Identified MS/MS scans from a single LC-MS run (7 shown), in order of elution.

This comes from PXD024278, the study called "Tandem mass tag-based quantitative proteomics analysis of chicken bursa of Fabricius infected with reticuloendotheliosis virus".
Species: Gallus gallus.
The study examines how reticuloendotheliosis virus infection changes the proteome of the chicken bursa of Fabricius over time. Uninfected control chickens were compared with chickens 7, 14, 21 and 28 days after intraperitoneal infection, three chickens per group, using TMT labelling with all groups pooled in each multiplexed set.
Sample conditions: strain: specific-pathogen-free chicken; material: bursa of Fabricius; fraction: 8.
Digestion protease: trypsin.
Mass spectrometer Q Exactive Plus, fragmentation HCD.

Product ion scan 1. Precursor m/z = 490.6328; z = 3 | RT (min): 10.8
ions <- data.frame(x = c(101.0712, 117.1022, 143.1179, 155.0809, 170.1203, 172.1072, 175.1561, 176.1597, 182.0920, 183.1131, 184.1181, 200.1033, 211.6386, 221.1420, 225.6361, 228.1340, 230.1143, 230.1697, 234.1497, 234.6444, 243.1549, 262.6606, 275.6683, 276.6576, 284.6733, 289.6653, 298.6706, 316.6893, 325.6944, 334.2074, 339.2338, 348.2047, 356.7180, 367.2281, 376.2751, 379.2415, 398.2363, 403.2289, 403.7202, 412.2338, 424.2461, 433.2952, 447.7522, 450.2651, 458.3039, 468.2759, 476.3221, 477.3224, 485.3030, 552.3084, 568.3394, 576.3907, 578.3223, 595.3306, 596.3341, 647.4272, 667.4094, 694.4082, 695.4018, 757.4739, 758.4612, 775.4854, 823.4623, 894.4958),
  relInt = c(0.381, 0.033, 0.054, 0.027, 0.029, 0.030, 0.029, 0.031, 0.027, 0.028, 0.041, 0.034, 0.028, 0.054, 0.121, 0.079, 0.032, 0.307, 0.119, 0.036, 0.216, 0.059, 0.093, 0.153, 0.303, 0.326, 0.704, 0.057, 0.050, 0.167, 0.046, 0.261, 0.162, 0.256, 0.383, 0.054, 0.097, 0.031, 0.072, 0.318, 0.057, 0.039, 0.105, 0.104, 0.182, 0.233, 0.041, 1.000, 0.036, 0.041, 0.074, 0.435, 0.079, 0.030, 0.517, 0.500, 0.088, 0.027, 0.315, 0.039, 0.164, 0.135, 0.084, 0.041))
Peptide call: [TMT6plex]-HTQVQAVTK[TMT6plex]
Conf.: 99%
Mods: a TMT 6/10/11-plex tag on the N-terminus and a TMT 6/10/11-plex tag on K9 | Calculated mass: 1468.8768 Da | Mass error: -0.1 ppm | Measured neutral mass: 1468.877 Da
Marked peaks: 101.0712 imm Q, 172.1072 int(QA-28), 184.1181 b1^2, 200.1033 int(QA), 225.6361 b2-18^2, 228.1340 int(QV), 230.1143 int(TQ), 230.1697 tag ion, 234.6444 b2^2, 289.6653 b3-18^2, 298.6706 b3^2, 339.2338 a1, 348.2047 b4^2, 367.2281 b1, 376.2751 y1, 379.2415 y5-18^2, 398.2363 int(VQAV), 403.2289 b5-18^2, 403.7202 b5-17^2, 412.2338 b5^2, 447.7522 b6^2, 450.2651 b2-18, 468.2759 b2, 477.3224 y2, 568.3394 a3, 576.3907 y3, 578.3223 b3-18, 596.3341 b3, 647.4272 y4, 667.4094 a4, 695.4018 b4, 757.4739 y5-18, 758.4612 y5-17, 775.4854 y5, 823.4623 b5, 894.4958 b6

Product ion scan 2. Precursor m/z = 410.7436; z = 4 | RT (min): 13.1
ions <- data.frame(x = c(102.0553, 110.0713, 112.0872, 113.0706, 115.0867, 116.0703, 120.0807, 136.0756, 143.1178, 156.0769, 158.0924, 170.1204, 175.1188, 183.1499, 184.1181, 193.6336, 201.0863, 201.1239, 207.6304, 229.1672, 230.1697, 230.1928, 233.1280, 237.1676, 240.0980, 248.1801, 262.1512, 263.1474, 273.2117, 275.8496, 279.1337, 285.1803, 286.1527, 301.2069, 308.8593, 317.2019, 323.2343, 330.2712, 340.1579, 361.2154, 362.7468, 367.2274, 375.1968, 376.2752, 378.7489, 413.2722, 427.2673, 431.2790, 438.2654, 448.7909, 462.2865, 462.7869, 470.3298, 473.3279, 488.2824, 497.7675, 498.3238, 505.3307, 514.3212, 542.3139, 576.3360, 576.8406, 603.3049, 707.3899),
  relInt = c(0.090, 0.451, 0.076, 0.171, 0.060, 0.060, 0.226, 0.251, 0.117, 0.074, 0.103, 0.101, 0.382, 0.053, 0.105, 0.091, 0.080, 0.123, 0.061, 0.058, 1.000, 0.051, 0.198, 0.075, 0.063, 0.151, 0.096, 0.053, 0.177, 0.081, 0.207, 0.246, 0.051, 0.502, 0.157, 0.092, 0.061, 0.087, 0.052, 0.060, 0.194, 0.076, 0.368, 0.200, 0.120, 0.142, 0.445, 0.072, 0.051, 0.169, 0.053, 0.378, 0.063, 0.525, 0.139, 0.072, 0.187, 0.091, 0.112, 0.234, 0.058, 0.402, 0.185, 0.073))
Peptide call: [TMT6plex]-HK[TMT6plex]EALDIAER
Conf.: 99%
Mods: a TMT 6/10/11-plex tag on the N-terminus and a TMT 6/10/11-plex tag on K2 | Calculated mass: 1638.9459 Da | Mass error: -0.4 ppm | Measured neutral mass: 1638.945 Da
Marked peaks: 102.0553 imm E, 110.0713 imm H, 112.0872 imm R-17, 158.0924 y1-17, 175.1188 y1, 184.1181 b1^2, 230.1697 tag ion, 285.1803 b3^3, 286.1527 y2-18, 308.8593 b4^3, 362.7468 b2^2, 367.2274 b1, 375.1968 y3, 427.2673 b3^2, 462.7869 b4^2, 488.2824 y4, 576.8406 b6^2, 603.3049 y5

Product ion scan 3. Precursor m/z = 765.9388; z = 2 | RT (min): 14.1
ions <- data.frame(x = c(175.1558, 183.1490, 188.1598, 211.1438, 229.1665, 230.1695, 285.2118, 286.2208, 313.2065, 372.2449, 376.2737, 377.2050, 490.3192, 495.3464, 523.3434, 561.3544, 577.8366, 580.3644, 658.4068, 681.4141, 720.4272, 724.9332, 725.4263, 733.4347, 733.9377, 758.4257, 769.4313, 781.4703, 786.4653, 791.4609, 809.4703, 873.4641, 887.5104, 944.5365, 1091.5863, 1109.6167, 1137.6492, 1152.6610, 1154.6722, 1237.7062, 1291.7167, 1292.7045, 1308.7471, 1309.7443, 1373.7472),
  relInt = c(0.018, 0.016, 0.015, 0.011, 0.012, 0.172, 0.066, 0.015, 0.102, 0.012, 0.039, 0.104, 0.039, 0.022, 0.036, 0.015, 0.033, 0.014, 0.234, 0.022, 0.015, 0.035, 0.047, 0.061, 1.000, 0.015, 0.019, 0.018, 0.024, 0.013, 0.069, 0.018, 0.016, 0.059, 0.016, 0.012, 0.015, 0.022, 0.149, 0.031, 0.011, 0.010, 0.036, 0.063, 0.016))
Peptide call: [TMT6plex]-M[Oxidation]PIGTQPANK[TMT6plex]
Conf.: 99%
Mods: a TMT 6/10/11-plex tag on the N-terminus, oxidation on M1 and a TMT 6/10/11-plex tag on K10 | Calculated mass: 1529.8641 Da | Mass error: -0.7 ppm | Measured neutral mass: 1529.863 Da
Marked peaks: 230.1695 tag ion, 376.2737 y1, 377.2050 b1, 490.3192 y2, 523.3434 b3-64, 561.3544 y3, 577.8366 y9^2, 580.3644 b4-64, 658.4068 y4, 681.4141 b5-64, 733.9377 prec-64^2, 769.4313 y5-17, 786.4653 y5, 809.4703 b6-64, 873.4641 b6, 887.5104 y6, 944.5365 y7, 1137.6492 y9-17, 1154.6722 y9

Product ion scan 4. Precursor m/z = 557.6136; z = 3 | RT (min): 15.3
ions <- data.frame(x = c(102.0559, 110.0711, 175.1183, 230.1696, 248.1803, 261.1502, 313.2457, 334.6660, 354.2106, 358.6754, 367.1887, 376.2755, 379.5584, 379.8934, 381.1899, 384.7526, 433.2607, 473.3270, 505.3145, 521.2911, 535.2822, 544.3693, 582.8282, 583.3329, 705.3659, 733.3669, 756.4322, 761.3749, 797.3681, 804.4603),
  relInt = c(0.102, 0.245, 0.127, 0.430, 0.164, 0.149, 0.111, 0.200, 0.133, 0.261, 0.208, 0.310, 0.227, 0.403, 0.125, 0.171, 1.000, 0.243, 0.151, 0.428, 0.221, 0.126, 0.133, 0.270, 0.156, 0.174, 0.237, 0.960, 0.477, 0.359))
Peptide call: [TMT6plex]-YQM[Oxidation]EIPETATSR
Conf.: 90%
Mods: a TMT 6/10/11-plex tag on the N-terminus and oxidation on M3 | Calculated mass: 1669.8184 Da | Mass error: +0.3 ppm | Measured neutral mass: 1669.819 Da
Marked peaks: 102.0559 imm E, 175.1183 y1, 230.1696 tag ion, 381.1899 y7^2, 521.2911 b2, 535.2822 y5, 733.3669 b4-64, 761.3749 y7, 797.3681 b4

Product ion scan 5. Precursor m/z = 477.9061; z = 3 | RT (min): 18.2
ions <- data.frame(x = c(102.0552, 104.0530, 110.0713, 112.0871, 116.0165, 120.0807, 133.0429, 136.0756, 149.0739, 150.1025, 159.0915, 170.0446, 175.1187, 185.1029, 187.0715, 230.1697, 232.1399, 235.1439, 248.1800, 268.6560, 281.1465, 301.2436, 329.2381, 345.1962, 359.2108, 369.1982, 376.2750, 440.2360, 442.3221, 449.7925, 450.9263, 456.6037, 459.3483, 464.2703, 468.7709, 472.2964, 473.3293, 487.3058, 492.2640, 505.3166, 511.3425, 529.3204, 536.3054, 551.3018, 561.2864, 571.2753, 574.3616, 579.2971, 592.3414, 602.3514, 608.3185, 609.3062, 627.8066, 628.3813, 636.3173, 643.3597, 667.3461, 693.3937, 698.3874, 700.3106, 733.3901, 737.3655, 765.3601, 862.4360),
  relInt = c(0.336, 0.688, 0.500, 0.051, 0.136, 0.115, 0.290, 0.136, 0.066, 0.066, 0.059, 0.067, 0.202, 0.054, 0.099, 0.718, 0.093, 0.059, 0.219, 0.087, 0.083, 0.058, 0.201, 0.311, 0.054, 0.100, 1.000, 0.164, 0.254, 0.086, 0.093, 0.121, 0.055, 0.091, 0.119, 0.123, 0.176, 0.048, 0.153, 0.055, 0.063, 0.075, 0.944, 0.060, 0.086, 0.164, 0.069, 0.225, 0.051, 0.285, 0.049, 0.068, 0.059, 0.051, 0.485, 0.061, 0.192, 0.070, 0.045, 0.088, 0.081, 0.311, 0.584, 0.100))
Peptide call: [TMT6plex]-DFSGEMC[Carbamidomethyl]K[TMT6plex]
Conf.: 99%
Mods: a TMT 6/10/11-plex tag on the N-terminus, carbamidomethylation on C7 and a TMT 6/10/11-plex tag on K8 | Calculated mass: 1430.6940 Da | Mass error: +1.7 ppm | Measured neutral mass: 1430.696 Da
Marked peaks: 102.0552 imm E, 104.0530 imm M, 120.0807 imm F, 133.0429 imm C(cam), 187.0715 int(GE), 230.1697 tag ion, 268.6560 y2^2, 345.1962 b1, 376.2750 y1, 464.2703 a2, 492.2640 b2, 536.3054 y2, 551.3018 a3, 561.2864 b3-18, 579.2971 b3, 608.3185 a4, 636.3173 b4, 667.3461 y3, 737.3655 a5, 765.3601 b5

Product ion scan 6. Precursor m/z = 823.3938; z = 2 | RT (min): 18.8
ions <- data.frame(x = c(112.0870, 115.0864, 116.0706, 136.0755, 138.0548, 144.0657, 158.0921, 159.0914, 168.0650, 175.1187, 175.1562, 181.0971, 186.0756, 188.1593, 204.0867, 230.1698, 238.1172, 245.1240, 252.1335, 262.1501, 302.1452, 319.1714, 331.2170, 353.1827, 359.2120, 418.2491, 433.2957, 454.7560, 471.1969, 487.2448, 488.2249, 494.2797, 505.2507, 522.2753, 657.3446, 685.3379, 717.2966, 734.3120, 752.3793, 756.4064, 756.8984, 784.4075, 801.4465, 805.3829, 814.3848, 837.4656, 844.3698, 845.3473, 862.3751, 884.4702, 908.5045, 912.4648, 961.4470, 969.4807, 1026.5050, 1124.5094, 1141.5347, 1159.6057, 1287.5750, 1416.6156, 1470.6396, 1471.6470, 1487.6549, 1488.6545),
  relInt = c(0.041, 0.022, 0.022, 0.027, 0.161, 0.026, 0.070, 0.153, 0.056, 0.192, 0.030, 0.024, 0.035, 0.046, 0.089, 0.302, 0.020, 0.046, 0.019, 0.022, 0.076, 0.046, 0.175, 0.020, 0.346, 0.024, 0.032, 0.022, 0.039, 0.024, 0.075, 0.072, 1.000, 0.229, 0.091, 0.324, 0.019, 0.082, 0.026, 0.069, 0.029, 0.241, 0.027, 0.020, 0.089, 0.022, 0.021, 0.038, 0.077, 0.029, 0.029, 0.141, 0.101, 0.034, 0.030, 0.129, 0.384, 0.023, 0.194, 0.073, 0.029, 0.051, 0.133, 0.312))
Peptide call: [TMT6plex]-EYYVQGGDWGSR
Conf.: 99%
Mods: a TMT 6/10/11-plex tag on the N-terminus | Calculated mass: 1644.7735 Da | Mass error: -0.3 ppm | Measured neutral mass: 1644.773 Da
Marked peaks: 112.0870 imm R-17, 136.0755 imm Y, 158.0921 y1-17, 159.0914 imm W, 175.1187 y1, 230.1698 tag ion, 245.1240 y2-17, 262.1501 y2, 302.1452 y3-17, 319.1714 y3, 331.2170 a1, 359.2120 b1, 487.2448 y4-18, 488.2249 y4-17, 494.2797 a2, 505.2507 y4, 522.2753 b2, 657.3446 a3, 685.3379 b3, 717.2966 y7-17, 756.4064 a4, 784.4075 b4, 814.3848 prec-18^2, 844.3698 y8-18, 845.3473 y8-17, 862.3751 y8, 884.4702 a5, 912.4648 b5, 961.4470 y9, 969.4807 b6, 1026.5050 b7, 1124.5094 y10, 1141.5347 b8, 1287.5750 y11

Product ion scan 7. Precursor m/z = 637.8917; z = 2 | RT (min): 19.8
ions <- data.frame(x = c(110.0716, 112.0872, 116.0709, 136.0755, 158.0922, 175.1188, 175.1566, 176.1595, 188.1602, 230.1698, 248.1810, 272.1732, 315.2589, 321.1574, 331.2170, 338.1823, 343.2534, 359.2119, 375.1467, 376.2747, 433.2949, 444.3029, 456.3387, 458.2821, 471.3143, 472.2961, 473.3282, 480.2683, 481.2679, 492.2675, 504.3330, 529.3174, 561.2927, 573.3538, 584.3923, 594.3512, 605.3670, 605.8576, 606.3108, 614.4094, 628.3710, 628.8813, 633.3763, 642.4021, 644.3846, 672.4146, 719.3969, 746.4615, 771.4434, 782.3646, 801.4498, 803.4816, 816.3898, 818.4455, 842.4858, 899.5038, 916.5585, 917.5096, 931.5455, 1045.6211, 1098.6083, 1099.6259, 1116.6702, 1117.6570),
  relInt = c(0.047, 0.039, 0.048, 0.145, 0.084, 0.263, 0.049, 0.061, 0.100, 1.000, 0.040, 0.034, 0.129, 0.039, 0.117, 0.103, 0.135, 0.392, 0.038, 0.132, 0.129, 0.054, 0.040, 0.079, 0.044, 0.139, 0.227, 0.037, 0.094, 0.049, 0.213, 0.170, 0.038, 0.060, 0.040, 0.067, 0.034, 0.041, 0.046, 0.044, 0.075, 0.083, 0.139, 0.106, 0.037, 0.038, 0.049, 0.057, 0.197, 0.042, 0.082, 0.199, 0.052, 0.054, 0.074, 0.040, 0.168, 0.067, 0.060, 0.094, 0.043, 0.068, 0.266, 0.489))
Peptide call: [TMT6plex]-ELGLEAGK[TMT6plex]
Conf.: 99%
Mods: a TMT 6/10/11-plex tag on the N-terminus and a TMT 6/10/11-plex tag on K8 | Calculated mass: 1273.7647 Da | Mass error: +3.2 ppm | Measured neutral mass: 1273.769 Da
Marked peaks: 230.1698 tag ion, 331.2170 a1, 359.2119 b1, 376.2747 y1, 433.2949 y2, 444.3029 a2, 472.2961 b2, 504.3330 y3, 529.3174 b3, 614.4094 a4, 628.8813 prec-18^2, 633.3763 y4, 642.4021 b4, 746.4615 y5, 771.4434 b5, 803.4816 y6, 842.4858 b6, 899.5038 b7, 916.5585 y7